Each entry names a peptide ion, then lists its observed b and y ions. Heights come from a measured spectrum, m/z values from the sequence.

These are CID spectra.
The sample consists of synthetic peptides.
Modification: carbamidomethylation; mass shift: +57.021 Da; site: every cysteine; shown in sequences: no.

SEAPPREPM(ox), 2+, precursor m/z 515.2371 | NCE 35
217.082	10	b2+
263.106	3	y2+
288.119	9	b3+
371.681	100	y6++
385.172	2	b4+
407.200	52	y7++
482.225	1	b5+
645.302	8	y5+
742.355	22	y6+
767.368	4	b7+
813.392	8	y7+

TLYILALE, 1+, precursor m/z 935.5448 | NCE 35
378.202	3	b3+
445.266	7	y4+
491.286	8	b4+
558.350	6	y5+
604.370	16	b5+
675.408	90	b6+
721.413	7	y6+
788.492	100	b7+

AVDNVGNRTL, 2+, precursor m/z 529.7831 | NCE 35
171.113	5	b2+
233.150	7	y2+
286.140	4	b3+
387.217	1	y7++
389.251	7	y3+
400.183	9	b4+
413.712	5	b8++
444.730	12	y8++
464.236	60	b9++
494.265	2	y9++
499.251	52	b5+
503.294	11	y4+
556.273	2	b6+
560.315	100	y5+
659.383	8	y6+
670.315	1	b7+
773.426	7	y7+
826.417	14	b8+
888.453	21	y8+
927.464	3	b9+

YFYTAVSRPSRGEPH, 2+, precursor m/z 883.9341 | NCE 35
253.130	1	y2+
311.139	3	b2+
439.194	2	y4+
646.287	2	b5+
647.337	2	y12++
664.841	6	b11++
693.352	5	b12++
728.868	2	y13++
745.356	4	b6+
757.873	100	b13++
779.379	14	y7+
802.402	2	y14++
806.399	18	b14++
988.489	12	b8+
1022.513	1	y9+
1121.581	1	y10+
1172.573	1	b10+
1328.675	3	b11+